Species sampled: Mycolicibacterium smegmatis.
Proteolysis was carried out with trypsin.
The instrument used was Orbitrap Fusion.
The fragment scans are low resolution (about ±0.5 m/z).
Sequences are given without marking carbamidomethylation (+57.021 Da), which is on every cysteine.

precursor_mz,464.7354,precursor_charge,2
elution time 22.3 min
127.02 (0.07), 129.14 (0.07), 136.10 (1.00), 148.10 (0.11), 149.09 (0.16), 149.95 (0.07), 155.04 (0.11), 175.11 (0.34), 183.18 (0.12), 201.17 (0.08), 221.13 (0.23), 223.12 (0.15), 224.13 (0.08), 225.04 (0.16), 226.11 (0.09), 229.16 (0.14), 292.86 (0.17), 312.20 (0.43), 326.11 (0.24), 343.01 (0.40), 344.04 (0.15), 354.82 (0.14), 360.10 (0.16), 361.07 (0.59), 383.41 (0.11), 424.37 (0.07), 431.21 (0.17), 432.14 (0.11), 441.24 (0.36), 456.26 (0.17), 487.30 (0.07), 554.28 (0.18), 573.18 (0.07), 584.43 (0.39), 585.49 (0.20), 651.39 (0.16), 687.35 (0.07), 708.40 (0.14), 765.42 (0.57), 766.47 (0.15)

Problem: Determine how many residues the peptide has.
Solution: Its length is 8 residues.

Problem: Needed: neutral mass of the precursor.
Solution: In daltons, 927.456, from (m/z − 1.00728) × 2.

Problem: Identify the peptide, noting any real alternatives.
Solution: YGGPLEHR
Conf.: high, 99%
Close rivals: none

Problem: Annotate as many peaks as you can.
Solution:
175.11	y1
312.20	y2
441.24	y3
554.28	y4
651.39	y5
326.11	y5++
708.40	y6
354.82	y6++
765.42	y7
383.41	y7++
221.13	b2
766.47	y7 isotope